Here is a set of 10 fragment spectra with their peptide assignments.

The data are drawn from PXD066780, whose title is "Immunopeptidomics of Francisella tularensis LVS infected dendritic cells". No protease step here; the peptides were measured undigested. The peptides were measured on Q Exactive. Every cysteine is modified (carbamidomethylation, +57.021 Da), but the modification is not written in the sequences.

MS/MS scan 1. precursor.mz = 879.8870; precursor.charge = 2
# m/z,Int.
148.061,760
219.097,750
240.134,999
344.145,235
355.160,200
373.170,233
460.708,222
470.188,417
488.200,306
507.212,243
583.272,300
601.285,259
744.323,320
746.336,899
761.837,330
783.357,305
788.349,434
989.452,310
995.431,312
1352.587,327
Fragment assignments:
148.061 → y1 +E
219.097 → y2 +A
995.431 → y10
373.170 → b3 +EKD
488.200 → b4 +D
601.285 → b5 +L
1352.587 → b12
240.134 → b2-H2O
355.160 → b3-H2O
470.188 → b4-H2O
583.272 → b5-H2O
746.336 → b6-H2O
989.452 → b8-H2O
761.837 → b14-H2O^2
344.145 → internal DDL
507.212 → internal DDLY
Possible sequences:
- EKDDLYKDSSGNTSAE	probable
Chemical formula: C71H111N19O33
Mass error: +0.2 ppm
Bonds covered: 7 of 15
Observed mass: 1757.759 Da

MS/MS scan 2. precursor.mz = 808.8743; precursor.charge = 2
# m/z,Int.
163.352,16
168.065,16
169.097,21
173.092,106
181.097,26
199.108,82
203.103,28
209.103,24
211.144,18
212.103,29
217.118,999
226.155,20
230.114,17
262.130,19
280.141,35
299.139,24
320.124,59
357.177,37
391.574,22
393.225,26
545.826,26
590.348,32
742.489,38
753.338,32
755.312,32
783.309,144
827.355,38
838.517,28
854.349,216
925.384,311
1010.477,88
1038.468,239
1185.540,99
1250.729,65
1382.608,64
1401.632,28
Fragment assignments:
217.118 → y2 +PT
320.124 → b3 +GDF
783.309 → b6 +YYH
854.349 → b7 +A
925.384 → b8 +A
1038.468 → b9 +I
1185.540 → b10 +F
199.108 → y2-H2O
357.177 → y4-H2O
1382.608 → b13-H2O
755.312 → a6
1010.477 → a9
209.103 → internal HA
280.141 → internal HAA
393.225 → internal HAAI
Possible sequences:
- GDFYYHAAIFGGTPT	secure
Chemical formula: C77H101N17O22
Mass error: +2.1 ppm
Bonds covered: 7 of 14
Species: Mus musculus
Observed mass: 1615.734 Da

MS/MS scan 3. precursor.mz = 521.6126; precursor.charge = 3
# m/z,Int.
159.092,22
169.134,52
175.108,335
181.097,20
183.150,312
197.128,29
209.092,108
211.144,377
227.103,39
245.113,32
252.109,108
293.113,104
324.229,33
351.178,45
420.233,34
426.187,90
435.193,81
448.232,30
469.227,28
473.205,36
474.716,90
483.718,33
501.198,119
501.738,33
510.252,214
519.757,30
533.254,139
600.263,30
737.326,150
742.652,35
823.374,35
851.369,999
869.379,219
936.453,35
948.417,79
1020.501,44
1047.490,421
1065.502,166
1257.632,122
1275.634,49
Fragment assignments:
175.108 → y2 +VG
227.103 → b2 +EP
869.379 → b7
435.193 → b7^2
483.718 → b8^2 +P
1065.502 → b9 +V
533.254 → b9^2
1275.634 → b11 +PL
209.092 → b2-H2O
501.198 → b4-H2O
600.263 → b5-H2O
737.326 → b6-H2O
851.369 → b7-H2O
426.187 → b7-H2O^2
948.417 → b8-H2O
474.716 → b8-H2O^2
1047.490 → b9-H2O
1257.632 → b11-H2O
169.134 → internal PV-CO
183.150 → internal PL-CO
197.128 → internal PV
211.144 → internal PL
252.109 → internal HN
293.113 → internal YE
324.229 → internal PLI
351.178 → internal VHN
448.232 → internal VHNP
Possible sequences:
- EPYEVHNPVPLIVG	probable
Chemical formula: C73H111N17O21
Mass error: +1.2 ppm
Bonds covered: 6 of 13
Observed mass: 1561.816 Da

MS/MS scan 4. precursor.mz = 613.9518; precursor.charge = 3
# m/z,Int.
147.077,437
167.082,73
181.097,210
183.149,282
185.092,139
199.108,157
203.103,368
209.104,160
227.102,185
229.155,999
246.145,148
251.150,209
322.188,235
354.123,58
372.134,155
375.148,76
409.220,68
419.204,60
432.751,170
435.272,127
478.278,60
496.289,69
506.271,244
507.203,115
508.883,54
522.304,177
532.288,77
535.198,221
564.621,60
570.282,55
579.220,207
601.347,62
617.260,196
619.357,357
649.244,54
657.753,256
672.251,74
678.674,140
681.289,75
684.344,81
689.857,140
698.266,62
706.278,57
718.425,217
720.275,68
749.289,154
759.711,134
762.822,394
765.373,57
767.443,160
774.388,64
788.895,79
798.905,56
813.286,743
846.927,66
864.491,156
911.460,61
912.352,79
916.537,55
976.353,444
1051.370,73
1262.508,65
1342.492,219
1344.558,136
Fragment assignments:
147.077 → y1 +Q
246.145 → y2 +V
496.289 → y4 +HL
767.443 → y7 +SIA
864.491 → y8 +P
432.751 → y8^2
372.134 → b3 +M(ox)SH
535.198 → b4 +Y
698.266 → b5 +Y
813.286 → b6 +D
976.353 → b7 +Y
1344.558 → b11
478.278 → y4-H2O
354.123 → b3-H2O
749.289 → b6-CH4SO
912.352 → b7-CH4SO
507.203 → a4
322.188 → internal IAH
409.220 → internal SIAH
435.272 → internal IAHL
506.271 → internal PSIAH
579.220 → internal HYYD
619.357 → internal PSIAHL
Possible sequences:
- M(ox)SHYYDYPSIAHLVQ	secure
Chemical formula: C84H118N20O25S
Mass error: +2.1 ppm
Bonds covered: 9 of 14
Species: Mus musculus
Observed mass: 1838.834 Da

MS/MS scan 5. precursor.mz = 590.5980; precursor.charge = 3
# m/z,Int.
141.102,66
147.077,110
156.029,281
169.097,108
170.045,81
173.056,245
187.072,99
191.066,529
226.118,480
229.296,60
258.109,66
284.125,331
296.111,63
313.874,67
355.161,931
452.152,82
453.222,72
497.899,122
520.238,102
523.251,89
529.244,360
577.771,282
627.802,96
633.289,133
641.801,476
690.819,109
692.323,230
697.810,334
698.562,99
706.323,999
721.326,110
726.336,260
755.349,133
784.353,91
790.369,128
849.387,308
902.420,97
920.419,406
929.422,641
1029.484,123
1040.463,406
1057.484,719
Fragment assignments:
191.066 → y2 +DG
849.387 → b7
920.419 → b8 +A
1057.484 → b9 +H
529.244 → b9^2
577.771 → b10^2 +P
641.801 → b11^2 +Q
706.323 → b12^2 +E
790.369 → b14^2 +PA
173.056 → y2-H2O
453.222 → b4-NH3
902.420 → b8-H2O
1040.463 → b9-NH3
520.238 → b9-H2O^2
633.289 → b11-NH3^2
697.810 → b12-NH3^2
1029.484 → a9
141.102 → internal PA-CO
169.097 → internal PA
187.072 → internal AD
226.118 → internal PQ
258.109 → internal QE
284.125 → internal PAD
355.161 → internal PQE
523.251 → internal PQEPA
Possible sequences:
- QANRYSEAHPQEPADG	probable
Chemical formula: C73H108N24O28
Mass error: -2.4 ppm
Bonds covered: 7 of 15
Species: Mus musculus
Observed mass: 1768.772 Da

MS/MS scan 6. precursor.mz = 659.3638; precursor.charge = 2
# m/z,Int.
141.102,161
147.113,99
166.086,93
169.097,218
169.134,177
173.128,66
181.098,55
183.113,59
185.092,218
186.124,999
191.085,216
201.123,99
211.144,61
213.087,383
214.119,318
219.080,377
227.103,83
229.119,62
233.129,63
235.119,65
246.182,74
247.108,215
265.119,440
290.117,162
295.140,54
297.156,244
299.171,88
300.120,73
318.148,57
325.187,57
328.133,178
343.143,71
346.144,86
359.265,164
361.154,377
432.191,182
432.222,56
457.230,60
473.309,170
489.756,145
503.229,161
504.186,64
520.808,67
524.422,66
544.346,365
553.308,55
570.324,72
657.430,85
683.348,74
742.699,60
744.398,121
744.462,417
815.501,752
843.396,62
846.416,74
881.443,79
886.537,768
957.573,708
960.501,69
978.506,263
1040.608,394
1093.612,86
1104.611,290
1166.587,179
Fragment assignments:
147.113 → y1 +K
246.182 → y2 +V
359.265 → y3 +I
473.309 → y4 +N
544.346 → y5 +A
657.430 → y6 +I
744.462 → y7 +S
815.501 → y8 +A
886.537 → y9 +A
957.573 → y10 +A
1104.611 → y11 +M(ox)
214.119 → b2 +NV
361.154 → b3 +M(ox)
432.191 → b4 +A
503.229 → b5 +A
1040.608 → y11-CH4SO
297.156 → b3-CH4SO
343.143 → b3-H2O
186.124 → a2
173.128 → internal SI-CO
183.113 → internal SI-H2O
191.085 → internal M(ox)A-CO
201.123 → internal SI
219.080 → internal M(ox)A
290.117 → internal M(ox)AA
299.171 → internal IAN
318.148 → internal VM(ox)A
Possible sequences:
- NVM(ox)AAASIANIVK	secure
Chemical formula: C56H100N16O18S
Mass error: +0.6 ppm
Bonds covered: 11 of 12
Species: Mus musculus
Observed mass: 1316.713 Da

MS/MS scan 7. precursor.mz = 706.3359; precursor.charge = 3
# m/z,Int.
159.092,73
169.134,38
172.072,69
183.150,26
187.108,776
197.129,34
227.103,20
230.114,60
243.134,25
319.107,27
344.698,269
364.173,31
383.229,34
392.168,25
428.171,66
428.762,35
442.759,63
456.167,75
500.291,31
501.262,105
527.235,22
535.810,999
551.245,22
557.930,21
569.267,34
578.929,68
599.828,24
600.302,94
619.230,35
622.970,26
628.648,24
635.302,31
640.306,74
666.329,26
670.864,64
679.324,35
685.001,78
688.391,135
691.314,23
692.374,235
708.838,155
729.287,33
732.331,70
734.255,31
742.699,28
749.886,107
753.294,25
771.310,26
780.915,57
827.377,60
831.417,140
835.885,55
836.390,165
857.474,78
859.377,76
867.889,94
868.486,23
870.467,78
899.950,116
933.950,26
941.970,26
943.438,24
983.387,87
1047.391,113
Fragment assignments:
187.108 → y2 +PA
383.229 → y4 +PV
535.810 → y9^2
692.374 → y12^2 +TPD
749.886 → y13^2 +D
831.417 → y14^2 +Y
899.950 → y15^2 +H
600.302 → y15^3
172.072 → b2 +GN
319.107 → b3 +M(ox)
456.167 → b4 +H
619.230 → b5 +Y
734.255 → b6 +D
1047.391 → b9 +TPD
867.889 → b14^2
392.168 → b4-CH4SO
771.310 → b7-CH4SO
983.387 → b9-CH4SO
859.377 → b14-NH3^2
428.171 → a4
685.001 → prec-CH4SO^3
169.134 → internal PV-CO
197.129 → internal PV
Possible sequences:
- GNM(ox)HYDTPDIRRFDPVPA	probable
Chemical formula: C92H137N27O29S
Mass error: +2.9 ppm
Bonds covered: 8 of 17
Species: Mus musculus
Observed mass: 2115.986 Da

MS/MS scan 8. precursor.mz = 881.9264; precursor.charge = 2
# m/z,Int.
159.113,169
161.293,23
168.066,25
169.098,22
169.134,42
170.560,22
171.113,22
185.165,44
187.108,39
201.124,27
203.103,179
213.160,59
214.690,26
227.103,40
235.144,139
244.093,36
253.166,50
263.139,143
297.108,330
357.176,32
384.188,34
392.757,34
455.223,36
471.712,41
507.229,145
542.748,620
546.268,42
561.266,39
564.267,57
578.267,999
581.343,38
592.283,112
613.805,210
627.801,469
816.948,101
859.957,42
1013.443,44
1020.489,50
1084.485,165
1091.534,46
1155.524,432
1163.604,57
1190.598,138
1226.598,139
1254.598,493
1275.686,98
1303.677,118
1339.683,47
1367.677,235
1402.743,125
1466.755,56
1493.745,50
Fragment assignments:
297.108 → y2 +YD
169.098 → b2 +AP
471.712 → b8^2
1013.443 → b9 +A
507.229 → b9^2
1084.485 → b10 +A
542.748 → b10^2
1155.524 → b11 +A
578.267 → b11^2
1254.598 → b12 +V
627.801 → b12^2
1367.677 → b13 +I
1466.755 → b14 +V
1020.489 → b10-CH4SO
1091.534 → b11-CH4SO
1190.598 → b12-CH4SO
1303.677 → b13-CH4SO
1402.743 → b14-CH4SO
1226.598 → a12
1339.683 → a13
171.113 → internal AV
185.165 → internal VI-CO
213.160 → internal VI
235.144 → internal VY-CO
263.139 → internal VY
Possible sequences:
- APM(ox)YYRGSAAAVIVYD	secure
Chemical formula: C80H119N19O24S
Mass error: -0.8 ppm
Bonds covered: 8 of 15
Species: Mus musculus
Observed mass: 1761.838 Da

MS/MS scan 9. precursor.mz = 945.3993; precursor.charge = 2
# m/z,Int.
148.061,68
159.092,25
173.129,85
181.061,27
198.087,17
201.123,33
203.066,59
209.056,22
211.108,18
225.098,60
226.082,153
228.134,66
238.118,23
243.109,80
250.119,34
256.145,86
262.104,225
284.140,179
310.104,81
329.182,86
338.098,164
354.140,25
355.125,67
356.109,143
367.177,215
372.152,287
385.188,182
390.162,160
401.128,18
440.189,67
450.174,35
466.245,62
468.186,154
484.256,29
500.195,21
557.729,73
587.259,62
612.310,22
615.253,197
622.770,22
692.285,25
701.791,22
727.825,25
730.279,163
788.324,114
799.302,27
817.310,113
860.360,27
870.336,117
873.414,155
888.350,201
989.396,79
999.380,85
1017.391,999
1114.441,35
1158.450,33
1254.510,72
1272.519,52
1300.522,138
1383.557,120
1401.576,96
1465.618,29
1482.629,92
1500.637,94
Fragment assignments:
148.061 → y1 +E
262.104 → y2 +N
390.162 → y3 +Q
873.414 → y7
468.186 → b5
615.253 → b6 +F
730.279 → b7 +D
817.310 → b8 +S
888.350 → b9 +A
1017.391 → b10 +E
1114.441 → b11 +P
557.729 → b11^2
1300.522 → b12 +W
1401.576 → b13 +T
1500.637 → b14 +V
372.152 → y3-H2O
450.174 → b5-H2O
799.302 → b8-H2O
870.336 → b9-H2O
999.380 → b10-H2O
500.195 → b10-H2O^2
1383.557 → b13-H2O
692.285 → b13-H2O^2
1482.629 → b14-H2O
440.189 → a5
587.259 → a6
860.360 → a9
989.396 → a10
173.129 → internal TV-CO
201.123 → internal TV
203.066 → internal DS
228.134 → internal VQ
243.109 → internal QN
256.145 → internal PW-CO
284.140 → internal PW
329.182 → internal TVQ
354.140 → internal DTH
367.177 → internal PWT-H2O
385.188 → internal PWT
484.256 → internal PWTV
612.310 → internal PWTVQ
159.092 → imm. W
Possible sequences:
- GGDTHFDSAEPWTVQNE	secure
Chemical formula: C81H112N22O31
Mass error: -1.2 ppm
Bonds covered: 12 of 16
Species: Mus musculus
Observed mass: 1888.784 Da

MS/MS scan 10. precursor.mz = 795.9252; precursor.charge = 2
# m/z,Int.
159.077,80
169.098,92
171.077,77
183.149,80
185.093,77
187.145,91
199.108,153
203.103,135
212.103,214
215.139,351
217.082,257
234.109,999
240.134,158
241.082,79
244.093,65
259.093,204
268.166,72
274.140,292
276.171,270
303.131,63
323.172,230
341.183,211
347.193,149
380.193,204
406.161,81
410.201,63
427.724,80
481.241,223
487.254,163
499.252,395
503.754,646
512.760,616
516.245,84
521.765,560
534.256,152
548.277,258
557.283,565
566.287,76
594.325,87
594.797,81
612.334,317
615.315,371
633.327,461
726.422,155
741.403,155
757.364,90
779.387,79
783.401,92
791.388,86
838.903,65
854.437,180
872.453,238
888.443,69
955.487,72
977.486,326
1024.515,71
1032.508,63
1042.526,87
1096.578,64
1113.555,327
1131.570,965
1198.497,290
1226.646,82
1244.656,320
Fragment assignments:
234.109 → y2 +TN
347.193 → y3 +I
259.093 → b2 +EE
406.161 → b3 +F
534.256 → b4 +K
633.327 → b5 +V
872.453 → b8 +PAA
487.254 → b9^2 +T
1131.570 → b11 +SA
566.287 → b11^2
1244.656 → b12 +I
217.082 → y2-NH3
241.082 → b2-H2O
516.245 → b4-H2O
615.315 → b5-H2O
783.401 → b7-H2O
854.437 → b8-H2O
427.724 → b8-H2O^2
955.487 → b9-H2O
1042.526 → b10-H2O
521.765 → b10-H2O^2
1113.555 → b11-H2O
557.283 → b11-H2O^2
1226.646 → b12-H2O
159.077 → internal SA
169.098 → internal PA
187.145 → internal IT-CO
215.139 → internal IT
240.134 → internal PAA
268.166 → internal VPA
276.171 → internal FK
341.183 → internal PAAT
499.252 → internal PAATSA
Possible sequences:
- EEFKVPAATSAIITN	secure
Chemical formula: C71H115N17O24
Mass error: +3.6 ppm
Bonds covered: 9 of 14
Species: Mus musculus
Observed mass: 1589.836 Da